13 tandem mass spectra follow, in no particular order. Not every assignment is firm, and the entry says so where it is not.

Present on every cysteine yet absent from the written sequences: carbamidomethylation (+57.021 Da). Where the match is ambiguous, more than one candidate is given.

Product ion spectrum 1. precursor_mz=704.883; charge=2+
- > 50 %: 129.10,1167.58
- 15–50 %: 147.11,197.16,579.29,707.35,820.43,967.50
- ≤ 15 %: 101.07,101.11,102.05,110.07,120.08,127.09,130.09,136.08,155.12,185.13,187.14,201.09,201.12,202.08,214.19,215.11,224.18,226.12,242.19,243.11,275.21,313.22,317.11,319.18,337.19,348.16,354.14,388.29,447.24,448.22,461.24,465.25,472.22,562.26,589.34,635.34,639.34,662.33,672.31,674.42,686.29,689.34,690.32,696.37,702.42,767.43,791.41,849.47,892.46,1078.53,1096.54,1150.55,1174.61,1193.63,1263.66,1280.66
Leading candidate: none found

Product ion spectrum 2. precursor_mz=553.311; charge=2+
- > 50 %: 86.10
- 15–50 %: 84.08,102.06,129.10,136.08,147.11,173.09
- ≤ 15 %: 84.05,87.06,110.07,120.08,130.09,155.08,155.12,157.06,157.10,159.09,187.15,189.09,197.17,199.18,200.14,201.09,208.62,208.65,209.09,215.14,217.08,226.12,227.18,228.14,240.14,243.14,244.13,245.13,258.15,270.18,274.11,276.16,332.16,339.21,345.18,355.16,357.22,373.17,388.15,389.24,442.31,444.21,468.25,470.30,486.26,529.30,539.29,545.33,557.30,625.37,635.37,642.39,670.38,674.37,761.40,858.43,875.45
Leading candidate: KVNKEN(deam)IEK at M+3 (probable); or KVN(deam)KEN(deam)IEK at M+2 (outside chance)
Modified residues: deamidation on N6
Chemical formula: C47H83N13O17
Intensity explained: 55%
Ion assignments (top candidate): 84.05 immonium E-H2O; 84.08 immonium K-NH3; 86.10 immonium L/I; 87.06 immonium N; 102.06 immonium E; 129.10 y1-H2O; 130.09 y1-NH3; 147.11 y1; 244.13 y4-NH3^2; 258.15 y2-H2O; 276.16 y2; 355.16 internal-KEN(deam)-H2O; 373.17 internal-KEN(deam); 389.24 y3; 470.30 b4; 486.26 y4-H2O; 761.40 y6; 858.43 y7-NH3; 875.45 y7

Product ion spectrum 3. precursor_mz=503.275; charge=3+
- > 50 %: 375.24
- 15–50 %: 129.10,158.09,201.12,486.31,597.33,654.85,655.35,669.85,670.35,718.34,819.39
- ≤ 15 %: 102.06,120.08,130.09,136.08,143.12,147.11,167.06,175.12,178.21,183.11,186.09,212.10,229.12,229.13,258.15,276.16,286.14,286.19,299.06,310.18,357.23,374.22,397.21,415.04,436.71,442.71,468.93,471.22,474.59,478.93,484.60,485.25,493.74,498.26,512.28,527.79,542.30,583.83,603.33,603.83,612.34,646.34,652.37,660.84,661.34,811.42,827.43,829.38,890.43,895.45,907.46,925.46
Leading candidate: none found

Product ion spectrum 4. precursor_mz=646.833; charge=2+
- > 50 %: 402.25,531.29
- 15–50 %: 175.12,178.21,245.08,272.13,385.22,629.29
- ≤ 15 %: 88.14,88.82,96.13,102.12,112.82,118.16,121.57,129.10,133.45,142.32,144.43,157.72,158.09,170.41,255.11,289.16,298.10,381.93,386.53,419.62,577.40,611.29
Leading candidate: not identified

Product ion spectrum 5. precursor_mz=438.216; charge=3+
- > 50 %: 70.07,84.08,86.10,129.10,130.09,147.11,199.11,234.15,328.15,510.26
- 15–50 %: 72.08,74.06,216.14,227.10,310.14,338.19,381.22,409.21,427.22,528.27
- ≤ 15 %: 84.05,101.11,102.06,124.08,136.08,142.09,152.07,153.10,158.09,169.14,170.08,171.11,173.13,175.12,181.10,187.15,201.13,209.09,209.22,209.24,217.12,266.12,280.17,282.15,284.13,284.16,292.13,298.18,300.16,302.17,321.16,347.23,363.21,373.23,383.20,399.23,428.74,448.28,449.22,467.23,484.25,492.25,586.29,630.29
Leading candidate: KSYN(deam)M(ox)KYFSK (uncertain); or KSYNM(ox)KYFSK at M+1 (uncertain)
Ion assignments (top candidate): 74.06 y1^2; 84.08 immonium K-NH3; 101.11 a1; 129.10 y1-H2O; 130.09 y1-NH3; 136.08 immonium Y; 147.11 y1; 181.10 b3-H2O^2; 199.11 b2-NH3; 216.14 b2; 217.12 y2-NH3; 234.15 y2; 363.21 y3-H2O; 381.22 y3

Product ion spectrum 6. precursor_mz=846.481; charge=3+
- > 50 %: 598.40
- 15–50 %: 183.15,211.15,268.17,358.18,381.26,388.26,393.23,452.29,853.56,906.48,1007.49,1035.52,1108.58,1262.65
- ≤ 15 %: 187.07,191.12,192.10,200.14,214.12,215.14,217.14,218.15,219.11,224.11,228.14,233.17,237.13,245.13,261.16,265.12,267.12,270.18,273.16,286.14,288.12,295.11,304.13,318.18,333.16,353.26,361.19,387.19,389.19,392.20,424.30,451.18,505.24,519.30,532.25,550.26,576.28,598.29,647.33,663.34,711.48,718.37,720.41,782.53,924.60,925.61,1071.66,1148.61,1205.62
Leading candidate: YTGEVIFANLPLM(ox)FAAAIPIGLAK at M+1 (secure)
Modified residues: oxidation on M13
Chemical formula: C121H190N26O31S
Intensity explained: 56%
Ion assignments: 200.14 y2-H2O; 214.12 internal-AAA; 218.15 y2; 237.13 a2; 265.12 b2; 268.17 internal-PIG; 286.14 internal-GEV; 288.12 internal-TGE; 304.13 b3-H2O; 333.16 internal-FAN; 358.18 internal-PLM(ox); 361.19 internal-FAAA; 381.26 internal-IPIG; 387.19 internal-TGEV; 388.26 y4; 451.18 b4; 452.29 internal-PIGLA; 505.24 internal-PLM(ox)F; 532.25 b5-H2O; 550.26 b5; 576.28 internal-PLM(ox)FA; 598.40 y6; 647.33 internal-PLM(ox)FAA; 663.34 b6; 711.48 y7; 782.53 y8; 853.56 y9; 924.60 y10; 925.61 y10 iso1; 1071.66 y11; 1108.58 b10; 1205.62 b11

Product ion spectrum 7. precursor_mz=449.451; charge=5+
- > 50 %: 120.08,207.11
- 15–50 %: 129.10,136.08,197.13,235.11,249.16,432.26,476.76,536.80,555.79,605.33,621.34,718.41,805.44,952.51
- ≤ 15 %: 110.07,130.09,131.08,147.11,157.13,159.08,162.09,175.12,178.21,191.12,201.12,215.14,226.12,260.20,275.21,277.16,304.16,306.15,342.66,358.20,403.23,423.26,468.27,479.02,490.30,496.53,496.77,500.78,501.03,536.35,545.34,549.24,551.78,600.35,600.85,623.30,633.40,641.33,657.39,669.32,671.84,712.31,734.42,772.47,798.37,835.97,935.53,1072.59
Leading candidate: not identified

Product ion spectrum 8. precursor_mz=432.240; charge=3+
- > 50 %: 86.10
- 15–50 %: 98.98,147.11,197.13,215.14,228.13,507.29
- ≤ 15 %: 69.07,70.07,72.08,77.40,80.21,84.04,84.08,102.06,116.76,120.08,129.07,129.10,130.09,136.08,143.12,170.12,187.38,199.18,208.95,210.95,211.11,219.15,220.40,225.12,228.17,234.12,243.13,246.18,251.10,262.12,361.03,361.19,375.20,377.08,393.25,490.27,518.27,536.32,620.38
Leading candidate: none found

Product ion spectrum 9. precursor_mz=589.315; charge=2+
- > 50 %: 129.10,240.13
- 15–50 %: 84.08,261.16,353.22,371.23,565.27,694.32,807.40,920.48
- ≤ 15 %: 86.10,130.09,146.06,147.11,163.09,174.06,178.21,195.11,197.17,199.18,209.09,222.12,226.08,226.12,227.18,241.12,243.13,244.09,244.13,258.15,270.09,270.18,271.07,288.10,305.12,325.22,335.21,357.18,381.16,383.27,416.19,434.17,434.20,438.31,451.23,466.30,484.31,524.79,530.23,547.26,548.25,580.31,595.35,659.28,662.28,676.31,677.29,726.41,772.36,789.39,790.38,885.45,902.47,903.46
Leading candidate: not identified

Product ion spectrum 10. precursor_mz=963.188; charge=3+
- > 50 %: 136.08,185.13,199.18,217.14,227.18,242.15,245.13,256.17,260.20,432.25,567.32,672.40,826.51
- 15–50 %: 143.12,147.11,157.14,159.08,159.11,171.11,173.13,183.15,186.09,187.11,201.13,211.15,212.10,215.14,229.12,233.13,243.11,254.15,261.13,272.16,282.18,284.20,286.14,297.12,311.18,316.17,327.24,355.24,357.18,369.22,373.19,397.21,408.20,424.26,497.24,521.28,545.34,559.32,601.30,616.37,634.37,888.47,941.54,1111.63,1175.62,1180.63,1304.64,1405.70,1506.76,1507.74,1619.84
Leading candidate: not identified

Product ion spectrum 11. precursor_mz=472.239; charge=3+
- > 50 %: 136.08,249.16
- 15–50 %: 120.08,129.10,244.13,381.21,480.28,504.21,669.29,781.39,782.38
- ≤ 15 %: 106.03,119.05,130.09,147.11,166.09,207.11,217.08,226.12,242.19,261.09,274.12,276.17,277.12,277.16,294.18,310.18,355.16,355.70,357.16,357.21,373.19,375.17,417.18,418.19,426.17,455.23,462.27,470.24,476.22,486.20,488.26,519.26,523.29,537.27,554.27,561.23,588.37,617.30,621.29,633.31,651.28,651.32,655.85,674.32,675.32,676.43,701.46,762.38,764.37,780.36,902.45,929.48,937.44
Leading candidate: KDEMIIGVM(ox)SKF at M+1 (favoured); or KDEMIIGM(ox)VSKF at M+1 (outside chance)
Ion assignments (top candidate): 120.08 immonium F; 166.09 y1; 226.12 b2-H2O; 244.13 b2; 276.17 y2-H2O; 277.16 y2-NH3; 294.18 y2; 355.16 b3-H2O; 381.21 y3; 476.22 a4; 486.20 b4-H2O; 504.21 b4; 617.30 b5

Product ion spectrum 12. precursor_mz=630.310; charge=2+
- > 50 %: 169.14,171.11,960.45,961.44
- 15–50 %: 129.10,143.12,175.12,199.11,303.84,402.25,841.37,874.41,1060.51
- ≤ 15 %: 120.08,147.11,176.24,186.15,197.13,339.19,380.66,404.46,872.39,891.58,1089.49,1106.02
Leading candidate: no peptide assigned

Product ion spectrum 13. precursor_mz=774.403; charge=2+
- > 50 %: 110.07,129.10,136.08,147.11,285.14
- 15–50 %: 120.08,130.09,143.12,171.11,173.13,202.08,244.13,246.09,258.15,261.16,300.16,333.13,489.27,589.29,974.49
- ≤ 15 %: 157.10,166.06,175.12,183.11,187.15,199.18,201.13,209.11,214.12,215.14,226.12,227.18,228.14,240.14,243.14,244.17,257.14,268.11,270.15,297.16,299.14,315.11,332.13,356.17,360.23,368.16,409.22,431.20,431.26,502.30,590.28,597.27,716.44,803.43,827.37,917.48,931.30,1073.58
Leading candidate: unknown

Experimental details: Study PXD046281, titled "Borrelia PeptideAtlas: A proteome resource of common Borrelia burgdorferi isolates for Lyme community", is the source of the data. Sample species: Borreliella burgdorferi.